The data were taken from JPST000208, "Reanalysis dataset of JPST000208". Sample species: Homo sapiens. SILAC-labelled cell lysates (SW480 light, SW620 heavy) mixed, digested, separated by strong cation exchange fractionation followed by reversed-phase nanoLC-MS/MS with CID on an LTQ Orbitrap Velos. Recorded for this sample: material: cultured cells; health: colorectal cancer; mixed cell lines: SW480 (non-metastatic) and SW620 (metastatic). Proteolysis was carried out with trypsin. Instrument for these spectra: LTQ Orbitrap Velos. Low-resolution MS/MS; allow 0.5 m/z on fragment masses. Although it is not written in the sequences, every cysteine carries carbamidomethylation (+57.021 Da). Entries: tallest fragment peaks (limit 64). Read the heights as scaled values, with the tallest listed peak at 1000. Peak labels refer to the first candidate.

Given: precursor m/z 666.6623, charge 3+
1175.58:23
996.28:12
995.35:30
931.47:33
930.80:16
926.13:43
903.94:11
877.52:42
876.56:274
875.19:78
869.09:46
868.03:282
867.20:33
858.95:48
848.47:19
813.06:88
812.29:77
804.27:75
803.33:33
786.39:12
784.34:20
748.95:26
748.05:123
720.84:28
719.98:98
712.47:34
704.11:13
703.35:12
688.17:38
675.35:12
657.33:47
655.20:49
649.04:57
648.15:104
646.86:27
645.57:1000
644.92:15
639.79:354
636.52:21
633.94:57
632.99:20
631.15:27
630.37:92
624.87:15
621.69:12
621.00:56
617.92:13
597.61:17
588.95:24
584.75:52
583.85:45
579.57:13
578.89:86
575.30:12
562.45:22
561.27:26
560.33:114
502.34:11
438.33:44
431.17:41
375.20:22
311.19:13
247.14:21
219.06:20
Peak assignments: 431.17 y3 +KQR; 560.33 y4 +E; 804.27 y6 +ED; 875.19 y7 +A; 438.33 y7^2; 583.85 y9^2 +YK; 648.15 y10^2 +K; 712.47 y11^2 +E; 748.05 y12^2 +A; 812.29 y13^2 +E; 876.56 y14^2 +Q; 926.13 y15^2 +V; 247.14 b2 +M[+15.9949]V; 995.35 b8; 719.98 b12^2; 784.34 b13^2 +E; 657.33 y5-H2O; 578.89 y14-H2O^3 or y14-NH3^3; 561.27 y4 isotope; 996.28 b8 isotope
Sequence: M[+15.9949]VQEAEKYKAEDEKQR, 99%
Modifications: oxidation on M1
Molecular formula: C83H136N24O31S
Theoretical neutral mass: 1996.9524 Da
Precursor mass error: +6.3 ppm
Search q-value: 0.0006
Source protein: Heat shock cognate 71 kDa protein (HSPA8, P11142)
Position in protein: 518-533
Neutral mass: 1996.965 Da